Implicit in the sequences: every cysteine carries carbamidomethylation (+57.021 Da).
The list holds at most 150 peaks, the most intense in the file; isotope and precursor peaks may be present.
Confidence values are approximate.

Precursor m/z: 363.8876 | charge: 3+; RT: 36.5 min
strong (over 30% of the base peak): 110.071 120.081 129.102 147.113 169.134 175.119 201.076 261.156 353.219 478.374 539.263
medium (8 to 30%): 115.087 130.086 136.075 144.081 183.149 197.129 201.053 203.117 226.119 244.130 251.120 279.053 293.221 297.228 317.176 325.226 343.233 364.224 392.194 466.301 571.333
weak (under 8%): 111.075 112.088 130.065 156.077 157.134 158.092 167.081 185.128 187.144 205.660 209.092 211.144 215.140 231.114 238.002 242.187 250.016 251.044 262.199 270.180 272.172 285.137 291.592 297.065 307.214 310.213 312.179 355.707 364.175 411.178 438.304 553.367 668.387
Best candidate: IKPVLFMNK
ID confidence: 0.90
Lower-ranked matches: -
Mods: none; Elemental formula: C52H88N12O11S; Monoisotopic mass: 1088.6416 Da; Precursor error: -0.6 ppm; Matched intensity: 37%; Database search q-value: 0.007; Protein: Translation elongation factor 2 isoform X1 (409167, A0A7M7IFF9)
Labelled peaks: y1 at 147.113, y2 at 261.156, y3 at 392.194, y4 at 539.263, b2 at 242.187, b4 at 438.304, y1-H2O at 129.102, y1-NH3 at 130.086, y2-NH3 at 244.130, b4-NH3^2 at 211.144, PVL internal at 310.213, immonium F at 120.081

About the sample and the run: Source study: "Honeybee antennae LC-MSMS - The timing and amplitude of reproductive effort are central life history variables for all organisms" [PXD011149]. Source organism: Apis mellifera. The study asks why honey bees selected for royal jelly production raise far more queens, focusing on sensory differences in nurse bees. Antennal proteomes of nurse bees from unselected Italian bees and royal jelly bees (3 colonies each) were compared by label-free quantification. Proteins were proteolysed with trypsin. The mass spectrometer used for acquisition was Q Exactive.